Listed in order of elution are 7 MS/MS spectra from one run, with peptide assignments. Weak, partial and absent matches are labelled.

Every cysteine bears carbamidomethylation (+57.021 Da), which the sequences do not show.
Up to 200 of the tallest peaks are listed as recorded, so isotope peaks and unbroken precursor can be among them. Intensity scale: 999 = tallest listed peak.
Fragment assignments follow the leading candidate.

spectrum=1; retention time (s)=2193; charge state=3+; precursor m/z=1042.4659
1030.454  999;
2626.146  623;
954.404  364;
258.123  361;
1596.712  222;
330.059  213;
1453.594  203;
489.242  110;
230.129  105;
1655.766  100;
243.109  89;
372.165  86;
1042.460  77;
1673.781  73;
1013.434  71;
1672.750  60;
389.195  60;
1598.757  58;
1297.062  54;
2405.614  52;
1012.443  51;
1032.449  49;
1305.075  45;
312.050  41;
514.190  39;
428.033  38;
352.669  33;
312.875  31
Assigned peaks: 489.242 y5, 1030.454 y11, 1672.750 y17, 2626.146 y26, 258.123 b2 +AW, 372.165 b3 +N, 1453.594 b13, 1012.443 y11-H2O, 1013.434 y11-NH3, 1655.766 y17-NH3, 1305.075 y26-NH3^2+, 230.129 a2, 1042.460 precursor^3+, 243.109 internal NQ
Interpretation: AWNQPGNNGQDRDPWGSSKPGGNSEGNGNK [0.60] / another sequence or form [0.40]

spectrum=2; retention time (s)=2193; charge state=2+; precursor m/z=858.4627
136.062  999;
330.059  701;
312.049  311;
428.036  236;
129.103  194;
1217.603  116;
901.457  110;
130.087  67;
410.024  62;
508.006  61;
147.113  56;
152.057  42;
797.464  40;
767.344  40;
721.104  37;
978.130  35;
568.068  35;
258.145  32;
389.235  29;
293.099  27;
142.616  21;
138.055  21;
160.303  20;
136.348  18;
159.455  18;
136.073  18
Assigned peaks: 147.113 y1 +K, 389.235 y3 +LE, 901.457 y8, 1217.603 y12, 129.103 y1-H2O, 130.087 y1-NH3, 258.145 y2-H2O, 797.464 b9-H2O
Interpretation: KIGSISGTAPTQGELEK [0.90]
Error: +0.4 ppm

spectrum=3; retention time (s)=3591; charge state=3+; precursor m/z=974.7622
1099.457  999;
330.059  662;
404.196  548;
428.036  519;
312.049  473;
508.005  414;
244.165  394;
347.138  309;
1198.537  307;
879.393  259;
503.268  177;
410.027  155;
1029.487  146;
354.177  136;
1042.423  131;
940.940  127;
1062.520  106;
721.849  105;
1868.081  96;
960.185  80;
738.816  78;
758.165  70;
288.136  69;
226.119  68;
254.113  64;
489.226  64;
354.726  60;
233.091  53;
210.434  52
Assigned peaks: 244.165 y2 +PK, 404.196 y3 +C, 503.268 y4 +V, 1042.423 y8, 1099.457 y9 +G, 1198.537 y10 +V, 347.138 b3 +M(ox)AQ, 1029.487 b10, 288.136 internal WT
Interpretation: M(ox)AQLNGQNGVWTCTFVGYCSEVCPK [0.90]
Error: +1.5 ppm

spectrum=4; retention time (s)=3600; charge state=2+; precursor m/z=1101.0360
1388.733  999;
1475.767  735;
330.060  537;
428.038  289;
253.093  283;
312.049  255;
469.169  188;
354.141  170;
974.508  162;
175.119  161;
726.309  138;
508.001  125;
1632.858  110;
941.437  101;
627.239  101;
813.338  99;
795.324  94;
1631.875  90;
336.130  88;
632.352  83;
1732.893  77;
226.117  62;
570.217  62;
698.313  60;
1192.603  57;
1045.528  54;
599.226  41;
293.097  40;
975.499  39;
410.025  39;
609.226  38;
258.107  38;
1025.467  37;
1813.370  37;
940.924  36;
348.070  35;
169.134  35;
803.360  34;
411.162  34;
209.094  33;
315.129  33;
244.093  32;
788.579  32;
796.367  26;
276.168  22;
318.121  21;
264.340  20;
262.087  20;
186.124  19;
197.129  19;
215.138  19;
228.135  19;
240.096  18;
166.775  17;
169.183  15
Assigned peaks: 175.119 y1 +R, 276.168 y2 +T, 632.352 y5 +WAV, 974.508 y9, 1192.603 y11 +FA, 1388.733 y13 +PV, 1475.767 y14 +S, 1732.893 y17 +TGV, 354.141 b3 +SEH, 469.169 b4 +D, 570.217 b5 +T, 627.239 b6 +G, 726.309 b7 +V, 813.338 b8 +S, 336.130 b3-H2O, 609.226 b6-H2O, 795.324 b8-H2O, 698.313 a7, 169.134 internal PV-CO, 197.129 internal PV, 253.093 internal HD, 411.162 internal HDTG
Interpretation: SEHDTGVSPVFAGGVEWAVTR [0.99]
Error: +1.2 ppm

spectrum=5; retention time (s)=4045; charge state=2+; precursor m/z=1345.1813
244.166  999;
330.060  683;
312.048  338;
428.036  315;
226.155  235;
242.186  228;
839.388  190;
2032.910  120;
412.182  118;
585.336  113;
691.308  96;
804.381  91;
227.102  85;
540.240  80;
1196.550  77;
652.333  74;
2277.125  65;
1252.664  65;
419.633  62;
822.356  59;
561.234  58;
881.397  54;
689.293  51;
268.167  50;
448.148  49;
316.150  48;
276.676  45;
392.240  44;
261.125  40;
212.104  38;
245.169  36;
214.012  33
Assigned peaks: 244.166 y2 +PK, 691.308 y6, 804.381 y7 +L, 1196.550 y10 +YTQ, 1252.664 b12, 226.155 y2-H2O, 268.167 b3-H2O, 412.182 internal PEGQ, 448.148 internal SNMD, 540.240 internal PEGQQ, 245.169 y2 iso1
Interpretation: ATLKPEGQQALDQLYTQLSNMDPK [0.60] / another sequence or form [0.40]

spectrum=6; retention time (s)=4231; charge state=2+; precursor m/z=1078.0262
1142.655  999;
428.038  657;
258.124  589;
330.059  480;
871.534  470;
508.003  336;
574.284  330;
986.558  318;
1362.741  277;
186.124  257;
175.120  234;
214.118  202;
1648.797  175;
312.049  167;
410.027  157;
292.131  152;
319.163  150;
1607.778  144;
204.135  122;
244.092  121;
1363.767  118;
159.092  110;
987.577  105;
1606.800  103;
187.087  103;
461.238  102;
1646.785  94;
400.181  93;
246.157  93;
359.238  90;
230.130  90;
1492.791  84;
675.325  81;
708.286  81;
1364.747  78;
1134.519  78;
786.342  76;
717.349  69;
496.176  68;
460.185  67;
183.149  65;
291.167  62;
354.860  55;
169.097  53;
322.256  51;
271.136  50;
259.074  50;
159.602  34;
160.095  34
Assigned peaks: 175.120 y1 +R, 246.157 y2 +A, 359.238 y3 +L, 871.534 y8, 986.558 y9 +D, 1142.655 y11 +GV, 1362.741 y13 +GY, 1606.800 y15 +DE, 258.124 b2 +AW, 230.130 a2, 159.092 Imm-W, 160.095 Imm-W iso1
Interpretation: AWYQDEGYGVDTIQAVLAR [0.99]
Error: -0.2 ppm

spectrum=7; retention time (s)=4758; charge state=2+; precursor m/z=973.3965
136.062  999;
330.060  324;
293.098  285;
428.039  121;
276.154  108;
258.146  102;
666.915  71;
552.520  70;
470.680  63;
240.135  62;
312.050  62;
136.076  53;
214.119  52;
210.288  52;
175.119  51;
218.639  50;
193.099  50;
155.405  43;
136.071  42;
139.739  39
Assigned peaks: none made
Interpretation: none found

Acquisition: Runs appear to be phosphoproteomic analyses (HAMMOC phosphopeptide enrichment) of Klebsiella pneumoniae and a magA-related sample. Phosphopeptide enrichment by HAMMOC; proteomics LC-MS/MS processed with MaxQuant. Digest: trypsin.